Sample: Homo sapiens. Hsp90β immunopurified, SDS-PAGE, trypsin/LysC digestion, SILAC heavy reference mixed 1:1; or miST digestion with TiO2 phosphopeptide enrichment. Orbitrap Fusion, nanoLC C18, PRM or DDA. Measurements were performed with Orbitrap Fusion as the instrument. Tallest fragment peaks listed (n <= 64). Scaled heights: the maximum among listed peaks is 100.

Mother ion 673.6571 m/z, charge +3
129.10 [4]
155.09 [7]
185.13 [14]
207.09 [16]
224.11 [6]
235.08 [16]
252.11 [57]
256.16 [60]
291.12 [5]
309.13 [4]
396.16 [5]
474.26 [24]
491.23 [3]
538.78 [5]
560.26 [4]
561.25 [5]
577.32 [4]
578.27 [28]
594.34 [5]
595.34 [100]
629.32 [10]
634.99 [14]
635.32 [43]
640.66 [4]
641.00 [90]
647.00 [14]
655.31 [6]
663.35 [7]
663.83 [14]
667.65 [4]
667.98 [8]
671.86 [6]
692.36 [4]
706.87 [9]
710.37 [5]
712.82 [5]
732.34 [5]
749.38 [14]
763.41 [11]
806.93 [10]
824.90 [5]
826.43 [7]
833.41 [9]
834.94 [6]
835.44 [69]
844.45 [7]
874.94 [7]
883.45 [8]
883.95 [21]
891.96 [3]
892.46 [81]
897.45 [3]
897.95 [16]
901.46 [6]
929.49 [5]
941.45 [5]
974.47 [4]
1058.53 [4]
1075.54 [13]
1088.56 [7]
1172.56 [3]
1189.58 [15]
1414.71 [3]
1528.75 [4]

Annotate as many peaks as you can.
185.13 (y1), 256.16 (y2), 595.34 (y5), 710.37 (y6), 474.26 (y8²⁺), 538.78 (y9²⁺), 941.45 (y17²⁺), 252.11 (b2), 309.13 (b3), 396.16 (b4), 712.82 (b13²⁺), 692.36 (y6-H2O), 663.35 (y12-H2O²⁺), 706.87 (y13-H3PO4²⁺), 763.41 (y14-H3PO4²⁺), 806.93 (y15-H3PO4²⁺), 835.44 (y16-H3PO4²⁺), 892.46 (y17-H3PO4²⁺), 235.08 (b2-NH3), 291.12 (b3-H2O), 491.23 (b5-H2O), 578.27 (b6-H3PO4), 732.34 (b8-H3PO4), 974.47 (b10-H3PO4), 833.41 (b16-H3PO4²⁺), 224.11 (a2), 641.00 (precursor-H3PO4³⁺), 667.65 (precursor-H2O³⁺), 667.98 (precursor-NH3³⁺)

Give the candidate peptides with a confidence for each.
HNGSLS(+79.97)PGLEAR(+10.01)DPLEAR(+10.01) [99%]

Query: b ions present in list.
b2, b3, b4 and b13.